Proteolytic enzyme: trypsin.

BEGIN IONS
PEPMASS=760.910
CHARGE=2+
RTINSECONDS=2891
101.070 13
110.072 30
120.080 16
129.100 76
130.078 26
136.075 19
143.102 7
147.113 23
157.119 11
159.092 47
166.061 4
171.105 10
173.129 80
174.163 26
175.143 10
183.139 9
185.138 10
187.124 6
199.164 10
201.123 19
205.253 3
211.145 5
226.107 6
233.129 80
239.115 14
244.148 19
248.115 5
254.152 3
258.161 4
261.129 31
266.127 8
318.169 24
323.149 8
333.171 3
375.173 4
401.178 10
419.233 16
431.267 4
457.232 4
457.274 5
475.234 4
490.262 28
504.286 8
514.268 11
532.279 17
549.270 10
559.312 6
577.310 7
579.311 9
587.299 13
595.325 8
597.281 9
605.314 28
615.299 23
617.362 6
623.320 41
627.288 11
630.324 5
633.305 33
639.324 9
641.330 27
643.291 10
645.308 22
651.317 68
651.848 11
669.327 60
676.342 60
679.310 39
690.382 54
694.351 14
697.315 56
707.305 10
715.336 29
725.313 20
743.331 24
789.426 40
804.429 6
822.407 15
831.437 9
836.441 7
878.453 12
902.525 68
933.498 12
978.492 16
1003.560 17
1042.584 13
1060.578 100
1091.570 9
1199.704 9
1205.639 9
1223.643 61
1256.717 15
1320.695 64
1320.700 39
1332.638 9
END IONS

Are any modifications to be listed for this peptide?
No, there is none to report.

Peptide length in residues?
The peptide has 14 residues.

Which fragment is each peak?
ion	m/z
y1 +K	147.11
y5	490.26
y6 +W	676.34
y7 +I	789.43
y9 +TL	1003.56
y10 +G	1060.58
y11 +Y	1223.64
y12 +P	1320.70
b2 +TV	201.12
y11-H2O	1205.64
y12-H2O++	651.85
a2	173.13
internal PYGTL	532.28
imm. Y	136.08
imm. W	159.09

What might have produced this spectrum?
TVPYGTLIWATGNK
Confidence in the match: confident, 99%